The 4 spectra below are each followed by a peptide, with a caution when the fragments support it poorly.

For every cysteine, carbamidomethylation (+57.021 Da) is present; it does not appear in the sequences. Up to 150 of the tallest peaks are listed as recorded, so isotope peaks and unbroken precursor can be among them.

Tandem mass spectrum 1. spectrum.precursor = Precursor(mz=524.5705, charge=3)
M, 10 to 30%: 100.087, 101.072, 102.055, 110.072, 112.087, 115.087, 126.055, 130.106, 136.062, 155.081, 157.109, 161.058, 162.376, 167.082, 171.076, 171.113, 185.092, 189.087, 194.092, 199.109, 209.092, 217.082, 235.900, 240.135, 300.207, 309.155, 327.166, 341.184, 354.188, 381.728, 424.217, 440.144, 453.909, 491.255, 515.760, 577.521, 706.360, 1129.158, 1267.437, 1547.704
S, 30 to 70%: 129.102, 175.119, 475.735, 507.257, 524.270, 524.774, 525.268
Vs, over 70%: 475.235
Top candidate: none found

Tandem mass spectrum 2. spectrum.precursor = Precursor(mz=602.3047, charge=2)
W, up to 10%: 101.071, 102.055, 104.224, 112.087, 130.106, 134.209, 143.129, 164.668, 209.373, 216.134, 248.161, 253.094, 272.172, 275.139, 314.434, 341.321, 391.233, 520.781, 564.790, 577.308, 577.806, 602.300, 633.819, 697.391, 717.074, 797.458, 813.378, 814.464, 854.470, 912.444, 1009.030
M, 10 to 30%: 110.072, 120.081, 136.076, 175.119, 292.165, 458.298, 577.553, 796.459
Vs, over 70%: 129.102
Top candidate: YKVSTS(+79.97)PLTK (likely) or YKVS(+79.97)TSPLTK (long shot) or YKVST(+79.97)SPLTK (long shot)
These differ only in where the modification sits.
Fragment assignments (first sequence): [(248.161, "y2"), (458.298, "y4"), (813.378, "y7"), (912.444, "y8"), (520.781, "y9++"), (292.165, "b2"), (391.233, "b3"), (129.102, "y1-H2O"), (814.464, "y8-H3PO4"), (275.139, "b2-NH3"), (602.300, "parent++"), (136.076, "immonium Y"), (130.106, "y1-H2O iso1")]

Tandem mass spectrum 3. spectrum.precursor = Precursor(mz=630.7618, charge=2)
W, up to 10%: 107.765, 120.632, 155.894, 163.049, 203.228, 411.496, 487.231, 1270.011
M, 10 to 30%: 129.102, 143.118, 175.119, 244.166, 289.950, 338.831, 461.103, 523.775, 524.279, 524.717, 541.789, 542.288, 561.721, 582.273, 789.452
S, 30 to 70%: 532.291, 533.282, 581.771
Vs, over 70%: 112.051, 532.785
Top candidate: unassigned

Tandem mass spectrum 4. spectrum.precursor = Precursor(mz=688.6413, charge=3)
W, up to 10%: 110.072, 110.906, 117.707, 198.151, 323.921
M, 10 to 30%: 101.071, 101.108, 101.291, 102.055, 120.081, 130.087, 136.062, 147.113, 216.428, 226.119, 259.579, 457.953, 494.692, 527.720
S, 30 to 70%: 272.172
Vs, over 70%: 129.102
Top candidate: no peptide assigned

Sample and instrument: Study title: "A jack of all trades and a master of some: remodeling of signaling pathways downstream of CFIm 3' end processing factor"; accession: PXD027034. In terms of species, the sample is from Homo sapiens. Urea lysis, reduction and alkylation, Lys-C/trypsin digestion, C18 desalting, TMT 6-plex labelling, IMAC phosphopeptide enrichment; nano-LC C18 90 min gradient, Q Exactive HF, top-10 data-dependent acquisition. These spectra were measured on Q Exactive HF.